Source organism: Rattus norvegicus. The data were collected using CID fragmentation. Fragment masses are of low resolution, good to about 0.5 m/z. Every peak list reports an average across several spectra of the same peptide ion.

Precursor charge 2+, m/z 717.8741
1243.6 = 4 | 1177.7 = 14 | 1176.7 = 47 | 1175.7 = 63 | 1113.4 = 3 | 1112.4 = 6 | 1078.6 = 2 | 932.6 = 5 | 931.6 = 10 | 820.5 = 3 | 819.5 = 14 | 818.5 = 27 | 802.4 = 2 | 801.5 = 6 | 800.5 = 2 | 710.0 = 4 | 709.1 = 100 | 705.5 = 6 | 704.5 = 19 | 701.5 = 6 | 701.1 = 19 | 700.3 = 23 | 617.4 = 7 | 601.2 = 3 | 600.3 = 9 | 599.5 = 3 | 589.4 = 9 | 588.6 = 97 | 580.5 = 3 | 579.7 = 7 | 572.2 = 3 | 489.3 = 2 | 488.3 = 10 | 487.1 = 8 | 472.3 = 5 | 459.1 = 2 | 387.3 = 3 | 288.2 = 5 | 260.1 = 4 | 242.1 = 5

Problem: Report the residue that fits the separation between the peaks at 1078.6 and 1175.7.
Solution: Subtraction gives 97.1, which matches the residue mass of proline (P) (97.1).

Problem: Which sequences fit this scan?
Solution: QMPFLNSETVLR
Probability correct: 99%

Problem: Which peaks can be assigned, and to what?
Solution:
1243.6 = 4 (b_11-NH3) | 1177.7 = 14 (unknown) | 1176.7 = 47 (y_10 M+1) | 1175.7 = 63 (y_10) | 1113.4 = 3 (unknown) | 1112.4 = 6 (unknown) | 1078.6 = 2 (y_9) | 932.6 = 5 (y_8 M+1) | 931.6 = 10 (y_8) | 820.5 = 3 (unknown) | 819.5 = 14 (y_7 M+1) | 818.5 = 27 (y_7) | 802.4 = 2 (unknown) | 801.5 = 6 (unknown) | 800.5 = 2 (unknown) | 710.0 = 4 (unknown) | 709.1 = 100 (precursor-H2O 2+) | 705.5 = 6 (y_6 M+1) | 704.5 = 19 (y_6) | 701.5 = 6 (unknown) | 701.1 = 19 (unknown) | 700.3 = 23 (unknown) | 617.4 = 7 (unknown) | 601.2 = 3 (b_5-NH3 M+1) | 600.3 = 9 (b_5-NH3) | 599.5 = 3 (unknown) | 589.4 = 9 (unknown) | 588.6 = 97 (y_10 2+) | 580.5 = 3 (unknown) | 579.7 = 7 (unknown) | 572.2 = 3 (unknown) | 489.3 = 2 (y_4 M+1) | 488.3 = 10 (y_4) | 487.1 = 8 (unknown) | 472.3 = 5 (unknown) | 459.1 = 2 (unknown) | 387.3 = 3 (y_3) | 288.2 = 5 (y_2) | 260.1 = 4 (b_2) | 242.1 = 5 (b_2-H2O)

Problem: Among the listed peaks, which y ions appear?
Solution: y2, y3, y4, y6, y7, y8, y9 and y10.

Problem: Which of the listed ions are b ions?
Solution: b2.

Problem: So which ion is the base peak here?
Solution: m/z 709.1 is due to precursor-H2O 2+, that is, the whole peptide after loss of water.